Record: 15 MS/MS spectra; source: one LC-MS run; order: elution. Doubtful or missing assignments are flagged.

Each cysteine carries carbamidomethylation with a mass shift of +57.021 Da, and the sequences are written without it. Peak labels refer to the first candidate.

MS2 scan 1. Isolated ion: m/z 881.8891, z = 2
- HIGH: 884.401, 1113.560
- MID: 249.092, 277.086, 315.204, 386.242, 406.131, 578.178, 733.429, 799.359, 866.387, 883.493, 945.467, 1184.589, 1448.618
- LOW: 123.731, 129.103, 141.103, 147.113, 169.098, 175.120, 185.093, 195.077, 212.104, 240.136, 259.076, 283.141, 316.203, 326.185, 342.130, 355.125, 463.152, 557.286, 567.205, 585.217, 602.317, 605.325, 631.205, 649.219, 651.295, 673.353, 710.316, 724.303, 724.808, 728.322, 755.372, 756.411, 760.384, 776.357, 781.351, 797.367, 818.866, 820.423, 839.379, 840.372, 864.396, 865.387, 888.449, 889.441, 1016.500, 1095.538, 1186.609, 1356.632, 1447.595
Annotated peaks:
- 147.113: y1+ +K
- 315.204: y3+ +PA
- 386.242: y4+ +A
- 602.317: y6+ +SE
- 673.353: y7+ +A
- 760.384: y8+ +S
- 888.449: y10+ +GA
- 945.467: y11+ +G
- 1016.500: y12+ +A
- 1113.560: y13+ +P
- 557.286: y13++
- 1184.589: y14+ +A
- 1356.632: y16+ +GD
- 277.086: b2+ +M[+15.9949]E
- 406.131: b3+ +E
- 463.152: b4+ +G
- 578.178: b5+ +D
- 649.219: b6+ +A
- 129.103: y1-H2O+
- 1095.538: y13-H2O+
- 799.359: y18-NH3++
- 259.076: b2-H2O+
- 342.130: b3-CH4SO+
- 585.217: b6-CH4SO+
- 631.205: b6-H2O+
- 249.092: a2+
- 240.136: APA internal
- 283.141: PAGG internal
Possible identities:
#1 M[+15.9949]EEGDAPAGGASASEAPAK via the M+1 peak - 99%
PTMs: oxidation on M1
Calculated mass: 1760.7523 Da
Cleavages seen: 14 of 18
Source protein: dihydrolipoyllysine-residue succinyltransferase (KGD2, A0A1D8PTH3)
Species: Candida albicans
Residues the ladder does not order: M1-E2, G10-A11, S14-E15, P17-A18

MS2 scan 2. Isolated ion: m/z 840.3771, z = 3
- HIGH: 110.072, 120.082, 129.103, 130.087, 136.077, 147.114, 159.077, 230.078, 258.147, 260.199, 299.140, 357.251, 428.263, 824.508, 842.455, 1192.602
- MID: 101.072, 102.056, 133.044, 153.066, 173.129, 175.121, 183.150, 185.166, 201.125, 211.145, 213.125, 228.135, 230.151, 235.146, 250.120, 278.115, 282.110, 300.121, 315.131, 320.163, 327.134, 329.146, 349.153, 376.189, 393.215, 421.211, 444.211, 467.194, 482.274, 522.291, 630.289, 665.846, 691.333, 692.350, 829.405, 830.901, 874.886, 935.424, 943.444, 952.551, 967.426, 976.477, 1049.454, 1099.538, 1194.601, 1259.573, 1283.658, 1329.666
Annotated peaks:
- 147.114: y1+ +K
- 260.199: y2+ +I
- 357.251: y3+ +P
- 692.350: y6+ +GM[+15.9949]M
- 829.405: y7+ +H
- 943.444: y8+ +N
- 1099.538: y10+ +GV
- 1259.573: y11+ +C
- 630.289: y11++
- 874.886: y15++
- 967.426: y17++ +GQ
- 159.077: b2+ +TG
- 258.147: b3+ +V
- 421.211: b4+ +Y
- 129.103: y1-H2O+
- 130.087: y1-NH3+
- 935.424: y17-CH4SO++
- 230.151: a3+
- 393.215: a4+
- 183.150: PI-CO internal
- 211.145: PI internal
- 299.140: YY-CO internal
- 320.163: GVY internal
- 327.134: YY internal
- 349.153: YGQ internal
- 101.072: immonium Q
- 102.056: immonium E
- 110.072: immonium H
- 133.044: immonium C(cam)
- 136.077: immonium Y
Possible identities:
#1 TGVYYGQCSELCGVNHGM[+15.9949]MPIK via the M+2 peak - 55%
#2 TGVYYGQCSELCGVNHGMM[+15.9949]PIK via the M+2 peak - 45%
Too few site-determining ions to place the modification firmly.
Source protein: Cytochrome c oxidase subunit 2 (COX2, Q9B8D8)
Species: Candida albicans

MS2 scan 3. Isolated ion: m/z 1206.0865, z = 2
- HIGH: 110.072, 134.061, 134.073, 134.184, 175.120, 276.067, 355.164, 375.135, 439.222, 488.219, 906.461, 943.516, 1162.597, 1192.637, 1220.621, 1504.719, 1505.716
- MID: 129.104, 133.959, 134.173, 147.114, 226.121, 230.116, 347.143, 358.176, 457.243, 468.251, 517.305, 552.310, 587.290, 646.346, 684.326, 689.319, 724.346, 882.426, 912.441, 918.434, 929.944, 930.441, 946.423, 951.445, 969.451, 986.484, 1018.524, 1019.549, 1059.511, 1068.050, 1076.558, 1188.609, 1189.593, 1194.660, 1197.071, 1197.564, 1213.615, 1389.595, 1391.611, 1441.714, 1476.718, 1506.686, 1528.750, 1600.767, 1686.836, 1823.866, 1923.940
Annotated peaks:
- 147.114: y1+ +K
- 439.222: y3+ +YE
- 552.310: y4+ +I
- 906.461: y7+ +PQE
- 1019.549: y8+ +L
- 1076.558: y9+ +G
- 1213.615: y10+ +H
- 1441.714: y12+ +PM
- 1528.750: y13+ +S
- 1686.836: y15+ +SA
- 1823.866: y16+ +H
- 912.441: y16++
- 1018.524: y18++ +IV
- 1068.050: y19++ +V
- 276.067: b2+ +CD
- 375.135: b3+ +V
- 488.219: b4+ +I
- 587.290: b5+ +V
- 724.346: b6+ +H
- 882.426: b8+ +SA
- 969.451: b9+ +S
- 1391.611: b13+
- 1504.719: b14+ +L
- 929.944: b17++ +PQE
- 986.484: b18++ +I
- 129.104: y1-H2O+
- 951.445: b9-H2O+
- 1059.511: b19-NH3++
- 347.143: a3+
- 1476.718: a14+
- 1197.071: p-NH3++
- 226.121: PQ internal
- 355.164: PQE internal
- 468.251: LPQE internal
- 110.072: immonium H
- 930.441: b17++ iso1
- 1197.564: p-NH3++ iso1
- 1505.716: b14+ iso1
Possible identities:
#1 CDVIVHSASPMHGLPQEIYEK via the M+1 peak - 99%
PTMs: only the fixed ones
Calculated mass: 2409.1457 Da
Cleavages seen: 14 of 20
Source protein: Sterol-4-alpha-carboxylate 3-dehydrogenase ERG26, decarboxylating (ERG26, Q5A1B0)
Species: Candida albicans
Residues the ladder does not order: C1-D2, S7-A8, P10-M11, P15-E17, Y19-E20

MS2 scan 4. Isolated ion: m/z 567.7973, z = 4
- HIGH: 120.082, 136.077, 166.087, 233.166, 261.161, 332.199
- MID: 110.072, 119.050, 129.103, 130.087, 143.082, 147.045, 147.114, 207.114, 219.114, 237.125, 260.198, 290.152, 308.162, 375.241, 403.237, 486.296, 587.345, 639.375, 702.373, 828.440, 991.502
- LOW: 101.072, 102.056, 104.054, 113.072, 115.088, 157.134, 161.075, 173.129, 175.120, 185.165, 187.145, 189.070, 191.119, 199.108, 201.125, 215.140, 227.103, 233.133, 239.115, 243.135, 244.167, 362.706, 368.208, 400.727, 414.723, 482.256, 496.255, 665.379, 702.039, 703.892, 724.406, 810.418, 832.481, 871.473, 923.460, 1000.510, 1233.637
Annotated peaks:
- 147.114: y1+ +K
- 260.198: y2+ +L
- 486.296: y4+ +PE
- 587.345: y5+ +T
- 724.406: y6+ +H
- 362.706: y6++
- 871.473: y7+ +F
- 1000.510: y8+ +E
- 702.039: y17+++
- 828.440: b7+
- 414.723: b7++
- 991.502: b8+ +Y
- 496.255: b8++
- 129.103: y1-H2O+
- 130.087: y1-NH3+
- 233.133: a2+
- 368.208: PNR internal
- 665.379: PNRPIS internal
- 102.056: immonium E
- 110.072: immonium H
- 120.082: immonium F
- 136.077: immonium Y
- 702.373: y17+++ iso1
Possible identities:
#1 YPNRPISYYLEFHTPELK via the M+1 peak - 99%
PTMs: none
Calculated mass: 2266.1423 Da
Cleavages seen: 10 of 17
Source protein: Sphingolipid C9-methyltransferase (MTS1, Q5APD4)
Species: Candida albicans
Residues the ladder does not order: P2-S7, Y9-L10, P15-E16

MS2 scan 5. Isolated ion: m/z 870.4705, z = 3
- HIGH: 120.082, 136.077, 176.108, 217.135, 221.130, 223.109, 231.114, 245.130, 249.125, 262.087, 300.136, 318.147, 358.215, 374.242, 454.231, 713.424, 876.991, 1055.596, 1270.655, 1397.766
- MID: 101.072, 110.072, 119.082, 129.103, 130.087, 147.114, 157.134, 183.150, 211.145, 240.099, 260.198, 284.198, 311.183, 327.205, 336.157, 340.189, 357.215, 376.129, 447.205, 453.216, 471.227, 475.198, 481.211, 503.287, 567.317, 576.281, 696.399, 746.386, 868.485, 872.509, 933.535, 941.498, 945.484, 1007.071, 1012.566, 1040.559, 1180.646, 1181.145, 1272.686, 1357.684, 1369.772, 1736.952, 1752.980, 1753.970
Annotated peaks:
- 147.114: y1+ +K
- 260.198: y2+ +L
- 374.242: y3+ +N
- 503.287: y4+ +E
- 713.424: y6+ +PL
- 357.215: y6++
- 1752.980: y16+
- 876.991: y16++
- 933.535: y17++ +I
- 1007.071: y18++ +F
- 1055.596: y19++ +P
- 1180.646: y21++ +SY
- 249.125: b2+ +FT
- 336.157: b3+ +S
- 129.103: y1-H2O+
- 130.087: y1-NH3+
- 696.399: y6-NH3+
- 868.485: y16-NH3++
- 231.114: b2-H2O+
- 318.147: b3-H2O+
- 481.211: b4-H2O+
- 221.130: a2+
- 183.150: IP-CO internal
- 211.145: IP internal
- 217.135: PF-CO internal
- 245.130: PF internal
- 311.183: PGR internal
- 340.189: PLE internal
- 358.215: PFI internal
- 454.231: PLEN internal
- 567.317: PLENL internal
- 120.082: immonium F
- 136.077: immonium Y
- 1181.145: y21++ iso1
- 1753.970: y16+ iso1
Possible identities:
#1 FTSYPFIPGRPTPAYTVPLENLK via the M+1 peak - 99%
PTMs: none
Calculated mass: 2607.3737 Da
Cleavages seen: 11 of 22
Source protein: Uncharacterized protein (CAALFM_C105210CA, A0A1D8PDG9)
Species: Candida albicans
Residues the ladder does not order: F1-T2, P8-V17, P18-L19

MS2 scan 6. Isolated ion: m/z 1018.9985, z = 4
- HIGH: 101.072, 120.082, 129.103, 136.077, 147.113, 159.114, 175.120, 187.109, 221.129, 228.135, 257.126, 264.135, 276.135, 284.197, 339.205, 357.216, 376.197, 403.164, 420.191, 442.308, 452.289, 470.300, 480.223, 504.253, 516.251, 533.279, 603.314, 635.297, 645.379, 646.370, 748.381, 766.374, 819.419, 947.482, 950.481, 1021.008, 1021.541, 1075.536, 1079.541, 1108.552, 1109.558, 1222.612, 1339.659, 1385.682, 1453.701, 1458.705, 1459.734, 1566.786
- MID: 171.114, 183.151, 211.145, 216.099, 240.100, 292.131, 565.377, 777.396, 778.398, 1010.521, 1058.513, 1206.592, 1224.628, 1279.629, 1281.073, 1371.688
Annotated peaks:
- 175.120: y1+ +R
- 376.197: y3+ +SN
- 504.253: y4+ +Q
- 635.297: y5+ +M
- 748.381: y6+ +L
- 819.419: y7+ +A
- 947.482: y8+ +Q
- 1075.536: y9+ +Q
- 1222.612: y10+ +F
- 1385.682: y11+ +Y
- 292.131: b2+ +QY
- 420.191: b3+ +Q
- 533.279: b4+ +I
- 646.370: b5+ +I
- 766.374: b13++
- 1021.541: b18++
- 1279.629: b23++
- 1058.513: y9-NH3+
- 403.164: b3-NH3+
- 516.251: b4-NH3+
- 1206.592: b22-H2O++
- 101.072: a1+
- 264.135: a2+
- 171.114: AV internal
- 216.099: SQ internal
- 257.126: QQ internal
- 276.135: FQ internal
- 120.082: immonium F
- 136.077: immonium Y
Possible identities:
#1 QYQIIKPDATDEEIKAVVEDGSQQ[+0.9840]YFQQALMQSNR via the M+1 peak - 35%
#2 QYQIIKPDATDEEIKAVVEDGSQQYFQQALMQSNR via the M+2 peak - 30%
#3 QYQIIKPDATDEEIKAVVEDGSQ[+0.9840]QYFQQALMQSNR via the M+1 peak - 25%
A deamidated peptide is hard to tell from a heavier isotope of the unmodified one.
Source protein: Protein transport protein SSO2 (SSO2, Q59YF0)
Species: Candida albicans

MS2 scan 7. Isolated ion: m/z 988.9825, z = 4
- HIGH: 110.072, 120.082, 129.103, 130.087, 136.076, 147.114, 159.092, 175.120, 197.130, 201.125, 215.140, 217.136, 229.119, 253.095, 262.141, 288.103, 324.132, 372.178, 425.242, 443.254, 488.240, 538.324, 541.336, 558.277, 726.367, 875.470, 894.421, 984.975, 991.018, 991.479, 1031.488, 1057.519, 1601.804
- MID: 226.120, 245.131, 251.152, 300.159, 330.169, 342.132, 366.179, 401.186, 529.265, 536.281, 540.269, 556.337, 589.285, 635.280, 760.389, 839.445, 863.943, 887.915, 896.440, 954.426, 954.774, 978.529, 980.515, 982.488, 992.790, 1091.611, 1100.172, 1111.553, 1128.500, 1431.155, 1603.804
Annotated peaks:
- 147.114: y1+ +K
- 262.141: y2+ +D
- 488.240: y4+ +PE
- 589.285: y5+ +T
- 894.421: y8+ +SFA
- 1031.488: y9+ +H
- 887.915: y16++
- 1431.155: y26++
- 954.426: y26+++
- 229.119: b2+ +LD
- 443.254: b4+ +IT
- 556.337: b5+ +I
- 978.529: b9+
- 1091.611: b10+ +L
- 129.103: y1-H2O+
- 130.087: y1-NH3+
- 425.242: b4-H2O+
- 538.324: b5-H2O+
- 201.125: a2+
- 197.130: IT-H2O internal
- 215.140: IT internal
- 217.136: PF-CO internal
- 245.131: PF internal
- 251.152: HL internal
- 253.095: DH internal
- 324.132: ADH internal
- 330.169: DIT internal
- 342.132: PED internal
- 366.179: DHL internal
- 635.280: PGDIDH internal
- 110.072: immonium H
- 120.082: immonium F
- 136.076: immonium Y
- 159.092: immonium W
Possible identities:
#1 LDITIVADHLPGDIDHTYTSPFAGANWHSFATPEDK via the M+1 peak - 90%
PTMs: none
Calculated mass: 3950.8751 Da
Cleavages seen: 12 of 35
Source protein: Dao1p (DAO1, A0A1D8PD33)
Species: Candida albicans
Residues the ladder does not order: L1-D2, I3-T4, V6-H9, P11-S20, P21-W27, S29-A31, P33-E34

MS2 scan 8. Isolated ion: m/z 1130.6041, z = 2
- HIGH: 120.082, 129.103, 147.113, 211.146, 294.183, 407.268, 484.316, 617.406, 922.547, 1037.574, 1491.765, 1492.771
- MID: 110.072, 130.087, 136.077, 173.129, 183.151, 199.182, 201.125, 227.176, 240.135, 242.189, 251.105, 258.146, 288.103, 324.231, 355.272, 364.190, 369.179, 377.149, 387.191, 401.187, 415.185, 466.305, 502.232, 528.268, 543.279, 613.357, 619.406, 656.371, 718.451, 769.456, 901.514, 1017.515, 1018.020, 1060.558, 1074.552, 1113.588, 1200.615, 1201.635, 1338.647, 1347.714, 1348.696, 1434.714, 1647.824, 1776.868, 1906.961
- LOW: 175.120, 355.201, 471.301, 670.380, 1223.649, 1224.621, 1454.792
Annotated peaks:
- 147.113: y1+ +K
- 294.183: y2+ +F
- 407.268: y3+ +L
- 617.406: y5+ +PI
- 718.451: y6+ +T
- 922.547: y8+ +GF
- 1037.574: y9+ +N[+0.9840]
- 1200.615: y10+ +Y
- 1347.714: y11+ +F
- 1434.714: y12+ +S
- 1491.765: y13+ +G
- 1647.824: y15+ +GV
- 1776.868: y16+ +E
- 1017.515: y18++ +KE
- 227.176: b2+ +IL
- 355.272: b3+ +K
- 484.316: b4+ +E
- 613.357: b5+ +E
- 670.380: b6+ +G
- 769.456: b7+ +V
- 1060.558: b10+ +GSF
- 1223.649: b11+ +Y
- 1338.647: b12+ +N[+0.9840]
- 129.103: y1-H2O+
- 130.087: y1-NH3+
- 466.305: b4-H2O+
- 199.182: a2+
- 183.151: PI-CO internal
- 211.146: PI internal
- 240.135: KE-H2O internal
- 242.189: LK internal
- 258.146: KE internal
- 324.231: PIL internal
- 369.179: KEE-H2O internal
- 387.191: KEE internal
- 415.185: EEGV internal
- 471.301: PILF internal
- 120.082: immonium F
- 136.077: immonium Y
- 1018.020: y18++ iso1
- 1492.771: y13+ iso1
Possible identities:
#1 ILKEEGVGSFYN[+0.9840]GFTPILFK - 99%
PTMs: deamidation on N12
Calculated mass: 2259.1827 Da
Mass error: +4.8 ppm
Cleavages seen: 16 of 19
Source protein: Mitochondrial thiamine pyrophosphate carrier 1 (MIR1, Q5AP79)
Species: Candida albicans
Residues the ladder does not order: G13-F14, P16-I17

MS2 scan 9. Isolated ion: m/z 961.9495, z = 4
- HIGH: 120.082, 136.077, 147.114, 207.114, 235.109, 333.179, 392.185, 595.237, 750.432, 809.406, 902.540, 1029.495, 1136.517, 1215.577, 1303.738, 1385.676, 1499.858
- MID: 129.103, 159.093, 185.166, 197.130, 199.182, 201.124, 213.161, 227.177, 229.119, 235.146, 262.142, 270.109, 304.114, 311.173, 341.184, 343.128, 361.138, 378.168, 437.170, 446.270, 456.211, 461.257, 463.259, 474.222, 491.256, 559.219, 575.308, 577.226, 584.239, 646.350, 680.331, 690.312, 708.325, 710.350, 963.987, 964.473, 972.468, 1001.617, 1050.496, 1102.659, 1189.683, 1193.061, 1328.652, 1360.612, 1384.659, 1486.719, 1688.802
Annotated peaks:
- 147.114: y1+ +K
- 461.257: y3+ +WQ
- 964.473: y16++
- 1050.496: y18++ +GD
- 1136.517: y20++ +GD
- 1193.061: y21++ +L
- 229.119: b2+ +LD
- 392.185: b3+ +Y
- 491.256: b4+ +V
- 129.103: y1-H2O+
- 201.124: a2+
- 463.259: a4+
- 270.109: PDG internal
- 378.168: DYV internal
- 136.077: immonium Y
- 159.093: immonium W
Possible identities:
#1 LDYVIDADSPDGVVLGDGDGTVSLLTHTMCHEWQK via the M+1 peak - 90%
PTMs: only the fixed ones
Calculated mass: 3842.7768 Da
Cleavages seen: 9 of 34
Source protein: Phospholipid:diacylglycerol acyltransferase (LRO1, A0A1D8PCB0)
Species: Candida albicans
Residues the ladder does not order: L1-D2, I5-V14, G16-D17, G18-D19, G20-E32, W33-Q34

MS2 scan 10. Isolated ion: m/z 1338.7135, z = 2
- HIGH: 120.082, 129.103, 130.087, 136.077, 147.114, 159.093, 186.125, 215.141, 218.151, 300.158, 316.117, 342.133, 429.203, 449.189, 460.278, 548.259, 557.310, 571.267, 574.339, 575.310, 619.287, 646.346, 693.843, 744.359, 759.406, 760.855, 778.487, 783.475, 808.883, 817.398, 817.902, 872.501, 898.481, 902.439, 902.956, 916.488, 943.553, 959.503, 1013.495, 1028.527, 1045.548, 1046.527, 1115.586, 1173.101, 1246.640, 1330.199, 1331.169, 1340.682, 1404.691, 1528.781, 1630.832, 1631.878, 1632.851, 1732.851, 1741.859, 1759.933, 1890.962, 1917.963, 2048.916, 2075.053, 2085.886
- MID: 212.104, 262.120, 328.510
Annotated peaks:
- 147.114: y1+ +K
- 218.151: y2+ +A
- 460.278: y4+ +EI
- 575.310: y5+ +D
- 646.346: y6+ +A
- 872.501: y8+ +LI
- 943.553: y9+ +A
- 1631.878: y15+
- 2075.053: y19+
- 1173.101: y22++ +NGV
- 1246.640: y23++ +F
- 916.488: b9+
- 1045.548: b10+ +E
- 1404.691: b13+ +PN[+0.9840]F
- 817.902: b15++ +TE
- 902.956: b17++ +VA
- 1917.963: b18+ +L
- 959.503: b18++
- 129.103: y1-H2O+
- 130.087: y1-NH3+
- 759.406: y14-NH3++
- 898.481: b9-H2O+
- 1028.527: b10-NH3+
- 693.843: b13-H2O++
- 744.359: b14-H2O++
- 808.883: b15-H2O++
- 1330.199: p-NH3++
- 186.125: GK internal
- 262.120: FN internal
- 300.158: EVA internal
- 316.117: ADE internal
- 342.133: EPN[+0.9840] internal
- 429.203: IADE internal
- 120.082: immonium F
Possible identities:
#1 LAFNGVGKEEPN[+0.9840]FTEVALIADEIAK - 90%
PTMs: deamidation on N12
Calculated mass: 2675.3694 Da
Mass error: +16.1 ppm
Cleavages seen: 15 of 24
Source protein: ATP synthase subunit gamma (ATP3, A0A1D8PRY3)
Species: Candida albicans
Residues the ladder does not order: L1-A2, N4-V6, G7-E9, P11-F13, T14-E15, E22-I23

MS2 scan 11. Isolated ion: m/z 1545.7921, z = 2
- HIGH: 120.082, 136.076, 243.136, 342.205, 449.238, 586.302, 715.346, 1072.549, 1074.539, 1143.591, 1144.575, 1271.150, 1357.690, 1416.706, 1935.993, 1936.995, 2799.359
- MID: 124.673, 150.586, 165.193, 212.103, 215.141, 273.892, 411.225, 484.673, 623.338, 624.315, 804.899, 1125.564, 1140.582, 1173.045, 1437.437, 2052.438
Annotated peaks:
- 449.238: y4+
- 586.302: y5+ +H
- 715.346: y6+ +E
- 1072.549: y9+ +PIF
- 1143.591: y10+ +A
- 243.136: b2+ +EL
- 342.205: b3+ +V
- 1125.564: y10-H2O+
- 411.225: b4-H2O+
- 1144.575: b10-NH3+
- 215.141: a2+
- 212.103: NP internal
- 624.315: PIFEH internal
- 120.082: immonium F
Possible identities:
#1 ELVSFLNPNFNNNLNTLAPIFEHSQSK via the M+3 peak - 75%
#2 other - 25%

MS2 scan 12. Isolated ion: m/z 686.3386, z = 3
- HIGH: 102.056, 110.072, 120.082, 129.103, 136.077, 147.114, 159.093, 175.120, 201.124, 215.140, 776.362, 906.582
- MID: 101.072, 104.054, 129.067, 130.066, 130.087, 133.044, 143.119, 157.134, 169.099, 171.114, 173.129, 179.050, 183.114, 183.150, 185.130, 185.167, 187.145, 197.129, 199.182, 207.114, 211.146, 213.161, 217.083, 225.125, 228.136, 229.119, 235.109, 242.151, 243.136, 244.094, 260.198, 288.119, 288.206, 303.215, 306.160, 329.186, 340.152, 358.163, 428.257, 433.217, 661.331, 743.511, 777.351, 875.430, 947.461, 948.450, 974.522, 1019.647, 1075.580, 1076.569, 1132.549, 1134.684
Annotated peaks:
- 175.120: y1+ +R
- 433.217: y4+ +SNG
- 661.331: y6+ +EV
- 776.362: y7+ +D
- 875.430: y8+ +V
- 1132.549: y10+ +WA
- 171.114: b2+ +AV
- 143.119: a2+
- 102.056: immonium E
- 159.093: immonium W
Possible identities:
#1 AVDDLAPLEWAVDEVSNGR via the M+1 peak - 90%
PTMs: none
Calculated mass: 2054.9909 Da
Cleavages seen: 7 of 18
Source protein: Uncharacterized protein (CAALFM_C205980CA, A0A1D8PHJ4)
Species: Candida albicans
Residues the ladder does not order: A1-V2, D3-E9, W10-A11, E14-V15, S16-G18

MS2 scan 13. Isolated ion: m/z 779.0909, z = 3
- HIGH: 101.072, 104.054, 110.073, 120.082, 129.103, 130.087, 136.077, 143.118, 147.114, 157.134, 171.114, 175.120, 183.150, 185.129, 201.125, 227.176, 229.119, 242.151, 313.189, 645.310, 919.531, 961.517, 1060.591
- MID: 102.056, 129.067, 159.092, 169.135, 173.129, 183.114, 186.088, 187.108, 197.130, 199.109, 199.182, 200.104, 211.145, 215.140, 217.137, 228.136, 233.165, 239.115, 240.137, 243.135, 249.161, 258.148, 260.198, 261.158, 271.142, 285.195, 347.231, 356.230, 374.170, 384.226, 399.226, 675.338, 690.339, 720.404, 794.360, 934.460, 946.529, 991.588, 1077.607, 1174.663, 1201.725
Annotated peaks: none
Possible identities: no peptide assigned

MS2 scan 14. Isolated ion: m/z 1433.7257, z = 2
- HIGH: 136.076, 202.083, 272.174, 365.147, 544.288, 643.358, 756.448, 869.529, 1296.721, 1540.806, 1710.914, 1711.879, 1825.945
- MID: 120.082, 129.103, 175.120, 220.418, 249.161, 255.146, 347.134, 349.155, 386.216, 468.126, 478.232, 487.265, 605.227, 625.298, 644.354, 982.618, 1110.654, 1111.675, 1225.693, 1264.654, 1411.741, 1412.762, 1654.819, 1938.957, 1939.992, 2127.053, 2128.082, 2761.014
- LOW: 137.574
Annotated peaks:
- 175.120: y1+ +R
- 272.174: y2+ +P
- 386.216: y3+ +N
- 487.265: y4+ +T
- 544.288: y5+ +G
- 643.358: y6+ +V
- 756.448: y7+ +L
- 869.529: y8+ +L
- 982.618: y9+ +I
- 1110.654: y10+ +Q
- 1225.693: y11+ +D
- 1296.721: y12+ +A
- 1411.741: y13+ +D
- 1540.806: y14+ +E
- 1710.914: y16+ +GI
- 1825.945: y17+ +D
- 2127.053: y20+ +STI
- 202.083: b2+ +SN
- 365.147: b3+ +Y
- 478.232: b4+ +I
- 625.298: b5+ +F
- 255.146: y2-NH3+
- 347.134: b3-H2O+
- 349.155: FNS internal
- 120.082: immonium F
- 136.076: immonium Y
Possible identities:
#1 SNYIFNSTIDGIEDADQILLVGTNPR via the M+1 peak - 98%
PTMs: none
Calculated mass: 2864.4192 Da
Cleavages seen: 21 of 25
Source protein: NADH-ubiquinone oxidoreductase 78 kDa subunit, mitochondrial (CAALFM_CR10140WA, A0A1D8PU51)
Species: Candida albicans
Residues the ladder does not order: S1-N2, S7-I9, G11-I12

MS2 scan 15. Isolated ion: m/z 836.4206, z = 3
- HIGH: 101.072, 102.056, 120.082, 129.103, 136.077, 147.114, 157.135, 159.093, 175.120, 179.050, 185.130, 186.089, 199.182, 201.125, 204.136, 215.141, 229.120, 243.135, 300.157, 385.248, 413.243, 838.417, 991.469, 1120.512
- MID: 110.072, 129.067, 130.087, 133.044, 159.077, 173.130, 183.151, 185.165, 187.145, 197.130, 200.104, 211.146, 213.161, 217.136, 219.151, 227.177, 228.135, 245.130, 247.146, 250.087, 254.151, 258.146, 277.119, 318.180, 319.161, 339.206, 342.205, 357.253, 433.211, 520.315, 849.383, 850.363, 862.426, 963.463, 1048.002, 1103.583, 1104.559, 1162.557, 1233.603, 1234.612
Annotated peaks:
- 147.114: y1+ +K
- 204.136: y2+ +G
- 318.180: y3+ +N
- 433.211: y4+ +D
- 849.383: y7+ +ETW
- 862.426: y15++
- 991.469: y17++ +EE
- 1048.002: y18++ +I
- 1104.559: y19++ +L
- 185.130: b2+ +LA
- 300.157: b3+ +D
- 413.243: b4+ +L
- 1120.512: b10+
- 1233.603: b11+ +L
- 129.103: y1-H2O+
- 130.087: y1-NH3+
- 157.135: a2+
- 385.248: a4+
- 342.205: DLI internal
- 101.072: immonium Q
- 102.056: immonium E
- 159.093: immonium W
- 1234.612: b11+ iso1
Possible identities:
#1 LADLIEENAELLAQIETWDNGK plus a sodium ion in place of a proton (+21.982 Da), site not determined - 90%
Source protein: Aldehyde dehydrogenase (NAD(P)(+)) (ALD5, A0A1D8PGT5)
Species: Candida albicans

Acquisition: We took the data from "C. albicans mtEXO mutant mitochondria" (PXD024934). The origin of the sample is Candida albicans. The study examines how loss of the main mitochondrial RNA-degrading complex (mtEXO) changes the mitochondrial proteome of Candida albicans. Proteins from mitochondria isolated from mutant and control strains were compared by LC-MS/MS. Sample conditions: material: isolated mitochondria; extract: FASP trypsin digest. Proteolytic enzyme: trypsin. Setup: LTQ Orbitrap Elite, HCD.